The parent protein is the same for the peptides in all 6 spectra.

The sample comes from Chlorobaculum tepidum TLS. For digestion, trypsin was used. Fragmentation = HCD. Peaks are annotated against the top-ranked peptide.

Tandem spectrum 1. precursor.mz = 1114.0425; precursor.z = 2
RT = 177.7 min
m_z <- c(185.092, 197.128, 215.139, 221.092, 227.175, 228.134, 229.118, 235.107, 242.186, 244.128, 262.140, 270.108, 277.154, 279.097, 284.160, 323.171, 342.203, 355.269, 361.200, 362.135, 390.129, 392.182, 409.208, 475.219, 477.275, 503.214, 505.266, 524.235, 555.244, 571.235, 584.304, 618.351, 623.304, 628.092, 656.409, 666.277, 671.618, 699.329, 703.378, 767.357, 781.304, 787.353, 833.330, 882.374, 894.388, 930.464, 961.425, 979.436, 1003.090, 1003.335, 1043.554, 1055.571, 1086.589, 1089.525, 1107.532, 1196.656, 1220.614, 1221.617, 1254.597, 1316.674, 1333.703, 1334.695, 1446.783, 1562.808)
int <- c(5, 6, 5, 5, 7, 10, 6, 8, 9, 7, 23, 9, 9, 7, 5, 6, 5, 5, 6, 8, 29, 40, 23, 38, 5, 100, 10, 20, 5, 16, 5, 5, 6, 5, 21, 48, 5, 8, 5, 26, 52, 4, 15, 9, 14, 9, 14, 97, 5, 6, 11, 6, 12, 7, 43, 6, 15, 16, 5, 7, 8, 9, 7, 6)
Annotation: b4 at 503.21; y9 at 979.44; b6 at 781.30; b5 at 666.28; y10 at 1107.53; y3-NH3 at 392.18; a4 at 475.22; b3 at 390.13; y7 at 767.36; y2 at 262.14; y3 at 409.21; y4 at 524.24; int(PDGSVD) at 571.24; y11 isotope at 1221.62; y11 at 1220.61; y9-H2O at 961.43; b7 at 894.39; int(LYDL) at 505.27; int(PDG) at 270.11; int(LK) at 242.19; int(YL) at 277.15; y12 at 1333.70; a3 at 362.14; int(LL) at 227.18; y10-H2O at 1089.53; int(DY) at 279.10; y2-H2O at 244.13; y12-NH3 at 1316.67; y13 at 1446.78; int(DL) at 229.12; y5 at 623.30; int(DLL) at 342.20; int(DYLY) at 555.24; int(LLK) at 355.27
Interpretation: [Gln->pyro-Glu]-QDYLYDLLLKPDGSVDFDK
Confidence: 99%

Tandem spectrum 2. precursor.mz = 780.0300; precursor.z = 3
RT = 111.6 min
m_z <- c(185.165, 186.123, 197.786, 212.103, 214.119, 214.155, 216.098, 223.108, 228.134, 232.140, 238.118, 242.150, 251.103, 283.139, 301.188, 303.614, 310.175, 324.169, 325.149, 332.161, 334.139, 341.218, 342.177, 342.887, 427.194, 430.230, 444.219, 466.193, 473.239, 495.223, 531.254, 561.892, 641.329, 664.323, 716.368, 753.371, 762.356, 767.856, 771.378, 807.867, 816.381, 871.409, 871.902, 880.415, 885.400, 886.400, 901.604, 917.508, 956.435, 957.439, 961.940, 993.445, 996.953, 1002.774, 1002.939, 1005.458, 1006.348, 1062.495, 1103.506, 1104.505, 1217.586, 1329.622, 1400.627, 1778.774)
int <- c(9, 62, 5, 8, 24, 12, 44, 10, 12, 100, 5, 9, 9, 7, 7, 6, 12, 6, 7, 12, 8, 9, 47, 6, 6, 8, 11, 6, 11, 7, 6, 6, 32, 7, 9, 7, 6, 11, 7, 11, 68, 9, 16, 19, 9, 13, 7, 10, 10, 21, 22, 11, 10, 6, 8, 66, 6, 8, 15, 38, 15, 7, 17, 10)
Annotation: y2 at 232.14; y14^2 at 816.38; y17^2 at 1005.46; b3 at 216.10; y16^2 at 961.94; y15^2 at 880.42; y15-NH3^2 at 871.90; int(FSP) at 332.16; y8 at 993.45; y14-NH3^2 at 807.87; y4 at 444.22; y13^2 at 767.86; int(SY-CO) at 223.11; y17-NH3^2 at 996.95; int(GAI) at 242.15; y15-H2O^2 at 871.41; int(SY) at 251.10; int(PN) at 212.10; int(PNA) at 283.14; b13-H2O^2 at 664.32; y4-NH3 at 427.19; y5 at 531.25
Interpretation: SGAISYQPNAAERWEFSPDGR
Confidence: 99%
Probable second peptide in the scan: NVQIFADEPAYYK (2+, m/z 779.38): b2 at 214.12; y2 at 310.18; b3 at 342.18; y3 at 473.24; y5 at 641.33; y7 at 885.40; y8 at 956.44; y9 at 1103.51

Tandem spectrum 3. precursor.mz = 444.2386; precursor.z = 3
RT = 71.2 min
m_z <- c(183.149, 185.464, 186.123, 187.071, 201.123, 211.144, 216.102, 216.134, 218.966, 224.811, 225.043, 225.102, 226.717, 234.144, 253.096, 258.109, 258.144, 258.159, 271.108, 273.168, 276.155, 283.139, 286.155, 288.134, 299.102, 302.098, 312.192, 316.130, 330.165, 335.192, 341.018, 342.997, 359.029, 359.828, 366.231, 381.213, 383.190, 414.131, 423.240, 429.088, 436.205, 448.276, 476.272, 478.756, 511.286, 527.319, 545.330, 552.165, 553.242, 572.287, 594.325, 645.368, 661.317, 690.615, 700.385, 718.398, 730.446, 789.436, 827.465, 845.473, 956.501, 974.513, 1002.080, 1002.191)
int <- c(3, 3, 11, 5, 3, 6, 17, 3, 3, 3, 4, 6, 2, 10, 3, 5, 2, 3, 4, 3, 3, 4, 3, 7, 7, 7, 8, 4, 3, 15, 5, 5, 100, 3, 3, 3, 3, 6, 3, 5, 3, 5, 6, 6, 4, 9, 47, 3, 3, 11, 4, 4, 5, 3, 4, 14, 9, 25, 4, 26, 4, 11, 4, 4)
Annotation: y5 at 545.33; y8 at 845.47; y3 at 335.19; y10-NH3^2 at 572.29; y9 at 974.51; y2 at 234.14; y7 at 730.45; y5-H2O at 527.32; int(PLT) at 312.19; int(EDG) at 302.10; y9-H2O^2 at 478.76; y4 at 448.28; y8-H2O at 827.47; y9-H2O at 956.50; y2-H2O at 216.13; y5^2 at 273.17; y8^2 at 423.24
Interpretation: AVWEDGKPLTSK
Confidence: 99%

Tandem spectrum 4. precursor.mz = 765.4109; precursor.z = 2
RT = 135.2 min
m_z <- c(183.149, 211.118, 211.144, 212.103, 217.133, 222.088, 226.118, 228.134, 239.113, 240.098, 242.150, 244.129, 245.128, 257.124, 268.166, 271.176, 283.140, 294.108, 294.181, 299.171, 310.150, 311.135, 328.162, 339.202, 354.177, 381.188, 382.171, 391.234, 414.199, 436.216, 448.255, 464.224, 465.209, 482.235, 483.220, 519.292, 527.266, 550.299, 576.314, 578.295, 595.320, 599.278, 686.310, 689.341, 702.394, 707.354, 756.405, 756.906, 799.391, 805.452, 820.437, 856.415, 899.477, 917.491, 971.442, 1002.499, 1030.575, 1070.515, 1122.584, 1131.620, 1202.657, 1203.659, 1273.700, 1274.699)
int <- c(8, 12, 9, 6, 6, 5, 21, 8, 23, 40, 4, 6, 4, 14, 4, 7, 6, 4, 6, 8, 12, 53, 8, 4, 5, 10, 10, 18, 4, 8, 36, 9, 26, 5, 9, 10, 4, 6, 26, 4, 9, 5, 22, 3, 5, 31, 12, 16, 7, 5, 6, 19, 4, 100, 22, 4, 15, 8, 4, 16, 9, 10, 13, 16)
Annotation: y9 at 917.49; b3-NH3 at 311.14; b2-NH3 at 240.10; y4 at 448.26; y7 at 707.35; y6 at 576.31; b2-H2O at 239.11; int(AGP) at 226.12; y3 at 391.23; y11 at 1131.62; y13 isotope at 1274.70; precursor-H2O^2 isotope at 756.91; y10 at 1030.58; b2 at 257.12; y13 at 1273.70; precursor-H2O^2 at 756.41; b3-H2O at 310.15; b4-H2O at 381.19; y5 at 519.29; y12 isotope at 1203.66; b4-NH3 at 382.17; b6-H2O at 595.32; b5-NH3 at 483.22; y12 at 1202.66; int(LP) at 211.14; int(LP-CO) at 183.15; b3 at 328.16; int(PF-CO) at 217.13; y8 at 820.44; y2 at 294.18; int(AAT) at 244.13; int(GAGP) at 283.14; b8-H2O at 805.45; y7^2 at 354.18; b5-H2O at 482.24; int(PF) at 245.13; int(PIMGAG) at 527.27
Interpretation: QQAATLPIMGAGPFK
Confidence: 99%
Probable second peptide in the scan: LGGAIDAVVGAGSGTVDGLSYSSSR (3+, m/z 766.05): b3 at 228.13; b4 at 299.17; y4 at 436.22; y5 at 599.28; y6 at 686.31; y7 at 799.39; y8 at 856.42; y9 at 971.44; y10 at 1070.52

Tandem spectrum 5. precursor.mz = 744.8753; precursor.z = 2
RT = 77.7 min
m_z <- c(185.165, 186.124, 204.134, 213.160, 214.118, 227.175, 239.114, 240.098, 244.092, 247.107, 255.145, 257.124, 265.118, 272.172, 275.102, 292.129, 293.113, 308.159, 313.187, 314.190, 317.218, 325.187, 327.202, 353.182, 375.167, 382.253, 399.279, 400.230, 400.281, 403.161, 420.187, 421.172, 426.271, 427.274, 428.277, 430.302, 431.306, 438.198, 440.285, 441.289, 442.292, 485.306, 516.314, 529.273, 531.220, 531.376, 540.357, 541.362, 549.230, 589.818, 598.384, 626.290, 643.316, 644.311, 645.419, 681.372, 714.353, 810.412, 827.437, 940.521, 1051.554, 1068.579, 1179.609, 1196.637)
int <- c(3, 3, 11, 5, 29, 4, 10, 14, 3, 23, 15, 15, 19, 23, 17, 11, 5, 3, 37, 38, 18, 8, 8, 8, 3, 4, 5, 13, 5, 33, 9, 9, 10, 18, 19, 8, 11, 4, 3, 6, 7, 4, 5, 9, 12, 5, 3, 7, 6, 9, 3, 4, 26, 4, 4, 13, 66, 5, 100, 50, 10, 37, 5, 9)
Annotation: y7 at 827.44; y6 at 714.35; y8 at 940.52; y9 at 1068.58; b3-H2O at 403.16; y5 at 643.32; y2 at 272.17; a2 at 265.12; b2-H2O at 275.10; y2-NH3 at 255.15; int(QQ) at 257.12; y3 at 400.23; b4-H2O at 531.22; int(YQ) at 292.13; y9-NH3 at 1051.55; int(QILA) at 426.27; y4 at 529.27; y10-H2O^2 at 589.82; int(YQQ) at 420.19; b3 at 421.17; y10 at 1196.64; b4 at 549.23; b2 at 293.11; y10-NH3 at 1179.61; y7-NH3 at 810.41; int(IL) at 227.18; y5-NH3 at 626.29; int(NE) at 244.09
Interpretation: EYQQILANEQPR
Confidence: 99%

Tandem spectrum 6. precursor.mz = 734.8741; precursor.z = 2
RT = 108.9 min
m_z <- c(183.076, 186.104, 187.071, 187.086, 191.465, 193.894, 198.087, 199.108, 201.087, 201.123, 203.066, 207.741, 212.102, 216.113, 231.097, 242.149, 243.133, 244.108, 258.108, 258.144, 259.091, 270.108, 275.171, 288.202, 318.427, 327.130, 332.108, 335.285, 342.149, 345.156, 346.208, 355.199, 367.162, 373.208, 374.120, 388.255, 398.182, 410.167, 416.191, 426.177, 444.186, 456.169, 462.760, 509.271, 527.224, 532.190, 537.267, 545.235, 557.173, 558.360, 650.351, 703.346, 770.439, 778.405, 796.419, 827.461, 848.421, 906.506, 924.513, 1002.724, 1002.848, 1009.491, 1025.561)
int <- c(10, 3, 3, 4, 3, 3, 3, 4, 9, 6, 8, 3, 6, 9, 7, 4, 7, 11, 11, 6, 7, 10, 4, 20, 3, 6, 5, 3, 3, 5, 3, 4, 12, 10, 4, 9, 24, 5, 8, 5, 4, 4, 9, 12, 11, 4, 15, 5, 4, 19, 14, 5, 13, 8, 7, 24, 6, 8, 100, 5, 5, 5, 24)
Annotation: y9 at 924.51; y8 at 827.46; y10 at 1025.56; y5 at 558.36; int(PGPDGI) at 537.27; y7 at 770.44; int(PGPD) at 367.16; int(GW) at 244.11; b3 at 258.11; b5-H2O at 527.22; b2-H2O at 183.08; int(GPD) at 270.11; int(GW-CO) at 216.11; y9^2 at 462.76; y3 at 388.26; b2 at 201.09; a4 at 416.19; y9-H2O at 906.51; y2-NH3 at 258.14; int(GPDG) at 327.13; b4-H2O at 426.18; int(GWT) at 345.16; b5 at 545.24; b4 at 444.19; int(LQ) at 242.15; y2 at 275.17; int(TP) at 199.11
Interpretation: EAGWTPGPDGILQK
Confidence: 99%

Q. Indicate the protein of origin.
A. Peptide ABC transporter, periplasmic peptide-binding protein, putative (CT1420, Q8KCJ8).

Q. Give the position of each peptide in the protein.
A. SGAISYQPNAAERWEFSPDGR (88-108), AVWEDGKPLTSK (118-129), QDYLYDLLLKPDGSVDFDK (148-166), QQAATLPIMGAGPFK (214-228), EAGWTPGPDGILQK (399-412), EYQQILANEQPR (527-538).

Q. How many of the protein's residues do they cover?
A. Coverage 16% (93/577 residues).